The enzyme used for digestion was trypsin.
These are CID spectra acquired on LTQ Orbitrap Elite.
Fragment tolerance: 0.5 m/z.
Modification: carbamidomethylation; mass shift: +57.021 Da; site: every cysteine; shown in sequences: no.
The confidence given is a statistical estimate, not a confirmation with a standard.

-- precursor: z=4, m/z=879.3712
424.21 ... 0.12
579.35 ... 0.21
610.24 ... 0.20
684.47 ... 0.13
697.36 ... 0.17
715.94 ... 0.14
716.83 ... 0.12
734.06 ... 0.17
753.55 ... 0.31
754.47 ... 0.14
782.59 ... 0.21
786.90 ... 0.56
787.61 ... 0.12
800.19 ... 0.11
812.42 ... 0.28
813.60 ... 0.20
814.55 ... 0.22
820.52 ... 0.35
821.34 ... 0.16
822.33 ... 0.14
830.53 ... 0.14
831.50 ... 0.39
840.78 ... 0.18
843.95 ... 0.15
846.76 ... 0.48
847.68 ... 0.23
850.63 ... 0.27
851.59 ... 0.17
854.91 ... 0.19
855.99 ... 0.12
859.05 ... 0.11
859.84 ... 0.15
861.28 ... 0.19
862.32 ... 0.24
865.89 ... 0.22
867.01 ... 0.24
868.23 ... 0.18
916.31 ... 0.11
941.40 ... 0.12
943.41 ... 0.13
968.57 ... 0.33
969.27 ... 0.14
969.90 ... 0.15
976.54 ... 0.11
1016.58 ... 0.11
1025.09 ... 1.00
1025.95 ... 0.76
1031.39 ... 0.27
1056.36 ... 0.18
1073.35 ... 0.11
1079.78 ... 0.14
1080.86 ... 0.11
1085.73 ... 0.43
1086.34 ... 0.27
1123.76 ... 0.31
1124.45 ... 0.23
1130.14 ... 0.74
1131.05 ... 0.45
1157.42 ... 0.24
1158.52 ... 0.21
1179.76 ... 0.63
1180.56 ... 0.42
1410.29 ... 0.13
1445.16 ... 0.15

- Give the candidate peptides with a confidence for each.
  HSAESSTSEDNS(ph)PEHPYLPLVTDEDSWYNK
Confidence: 0.85
Alternatives: HSAESSTSEDNSPEHPY(ph)LPLVTDEDSWYNK, probability 0.05
The doubt is over which residue is modified.

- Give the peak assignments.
  424.21 is y3 +YNK, 610.24 is y4 +W, 697.36 is y5 +S, 812.42 is y6 +D, 941.40 is y7 +E, 1056.36 is y8 +D, 1157.42 is y9 +T, 579.35 is y9^2, 734.06 is y12^2 +PLV, 916.31 is b9, 1031.39 is b10 +D, 968.57 is b17^2, 1025.09 is b18^2 +L, 1073.35 is b19^2 +P, 1130.14 is b20^2 +L, 1179.76 is b21^2 +V, 786.90 is b21^3, 820.52 is b22^3 +T, 1085.73 is b28^3, 1123.76 is b29^3 +N, 969.27 is b26^3 or y25-H3PO4^3, 854.91 is parent-H3PO4^4, 1158.52 is y9 isotope

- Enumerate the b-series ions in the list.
  b9, b10, b17, b18, b19, b20, b21, b22, b28 and b29.

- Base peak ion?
  The peak at m/z 1025.09 comes from b18^2, that is, the first 18 residues (HSAESSTSEDNSPEHPYL), charge 2+.